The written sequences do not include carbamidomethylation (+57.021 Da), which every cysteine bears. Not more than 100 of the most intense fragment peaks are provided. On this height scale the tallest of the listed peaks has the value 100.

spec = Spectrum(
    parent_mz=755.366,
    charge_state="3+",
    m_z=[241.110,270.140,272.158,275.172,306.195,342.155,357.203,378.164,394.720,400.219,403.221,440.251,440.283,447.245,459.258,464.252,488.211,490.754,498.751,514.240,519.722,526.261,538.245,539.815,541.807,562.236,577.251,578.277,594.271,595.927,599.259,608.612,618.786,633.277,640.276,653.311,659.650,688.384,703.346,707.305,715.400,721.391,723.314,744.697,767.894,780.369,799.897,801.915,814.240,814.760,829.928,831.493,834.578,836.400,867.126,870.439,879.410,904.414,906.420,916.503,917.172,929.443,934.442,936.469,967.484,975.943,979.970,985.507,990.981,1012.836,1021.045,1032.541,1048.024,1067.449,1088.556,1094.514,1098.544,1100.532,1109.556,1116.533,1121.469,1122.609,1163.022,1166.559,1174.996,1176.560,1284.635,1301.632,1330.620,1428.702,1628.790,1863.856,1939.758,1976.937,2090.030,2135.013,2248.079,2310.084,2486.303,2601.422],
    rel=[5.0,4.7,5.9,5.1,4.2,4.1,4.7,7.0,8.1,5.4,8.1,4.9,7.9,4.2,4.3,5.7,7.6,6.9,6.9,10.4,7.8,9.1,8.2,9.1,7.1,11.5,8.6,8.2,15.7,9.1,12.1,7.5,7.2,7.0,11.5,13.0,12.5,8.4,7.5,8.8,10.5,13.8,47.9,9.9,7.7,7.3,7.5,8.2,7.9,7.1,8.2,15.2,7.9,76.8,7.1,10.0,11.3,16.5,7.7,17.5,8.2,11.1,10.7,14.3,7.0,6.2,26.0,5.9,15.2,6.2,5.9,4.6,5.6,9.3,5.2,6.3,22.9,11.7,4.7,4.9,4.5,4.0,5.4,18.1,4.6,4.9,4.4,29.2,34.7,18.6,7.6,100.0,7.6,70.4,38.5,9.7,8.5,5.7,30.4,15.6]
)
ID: SSLLGFHTHADYVLEMNMAK, probability 90%
Calculated mass: 2263.0766 Da | Explained intensity: 40% | Bond coverage: 9 of 19 | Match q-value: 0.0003 | Source protein: Thimet oligopeptidase (Thop1, Q8C1A5) | Protein positions: 267-286
Labelled peaks: 270.140 b3-H2O, 342.155 int. GFH, 378.164 int. DYV, 440.251 b5-H2O, 490.754 b9++, 526.261 b10++, 577.251 y5-NH3, 594.271 y5, 659.650 y17+++, 723.314 y6, 836.400 y7, 979.970 y17-H2O++, 1098.544 y9, 1166.559 b11, 1428.702 b13, 1863.856 y16, 1976.937 y17, 2090.030 y18

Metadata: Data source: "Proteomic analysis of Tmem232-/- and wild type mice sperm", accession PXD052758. The origin of the sample is Mus musculus. Experimental condition: material: sperm from caudal epididymis; time: 8 weeks old; multiplexed genotypes: Tmem232 knockout and wild type. Enzyme used for proteolysis: trypsin. Acquired on timsTOF Pro. These are deconvoluted peaks, so an ion of higher charge, the precursor included, can appear at its 1+ m/z.